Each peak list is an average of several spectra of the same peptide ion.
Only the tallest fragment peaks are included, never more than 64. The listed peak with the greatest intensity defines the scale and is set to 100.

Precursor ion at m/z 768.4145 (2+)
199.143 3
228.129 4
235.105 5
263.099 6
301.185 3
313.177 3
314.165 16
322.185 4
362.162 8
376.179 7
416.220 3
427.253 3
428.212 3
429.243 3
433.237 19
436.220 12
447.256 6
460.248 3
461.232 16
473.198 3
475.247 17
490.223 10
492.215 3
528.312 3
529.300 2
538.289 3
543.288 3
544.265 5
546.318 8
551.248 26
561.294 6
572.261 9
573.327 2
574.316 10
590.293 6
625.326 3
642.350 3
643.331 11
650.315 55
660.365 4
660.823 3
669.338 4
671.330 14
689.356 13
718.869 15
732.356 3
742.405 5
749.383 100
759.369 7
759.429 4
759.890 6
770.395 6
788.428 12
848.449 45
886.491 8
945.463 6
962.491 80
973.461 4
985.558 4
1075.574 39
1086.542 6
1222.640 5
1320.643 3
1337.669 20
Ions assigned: 199.143 = b2, 228.129 = internal-LN, 235.105 = internal-N[+0.9840]F-CO, 263.099 = internal-N[+0.9840]F, 313.177 = internal-NVV, 314.165 = b3, 322.185 = y2, 362.162 = internal-VN[+0.9840]F, 376.179 = internal-N[+0.9840]FL, 416.220 = y7-NH3++, 428.212 = internal-VVDN, 433.237 = a4, 436.220 = y3, 461.232 = b4, 475.247 = internal-VN[+0.9840]FL, 490.223 = internal-N[+0.9840]FLN, 538.289 = y9++, 546.318 = a5, 551.248 = y4, 574.316 = b5, 650.315 = y5, 660.823 = y11-NH3++, 669.338 = y11++, 671.330 = b6-NH3, 718.869 = y12++, 732.356 = y6-NH3, 749.383 = y6, 759.890 = parent-NH3++, 770.395 = b7-NH3, 848.449 = y7, 886.491 = b8, 945.463 = y8-NH3, 962.491 = y8, 985.558 = b9, 1075.574 = y9, 1222.640 = y10, 1320.643 = y11-NH3, 1337.669 = y11
Interpretation: VVN[+0.9840]FLNVVVDNFR
Chance of being right: 99%
Elemental formula: C71H110N18O20
Bonds covered: 11 of 12
Residues the ladder does not order: F12-R13

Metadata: The sample analysed here came from Zea mays. Fragmentation: CID.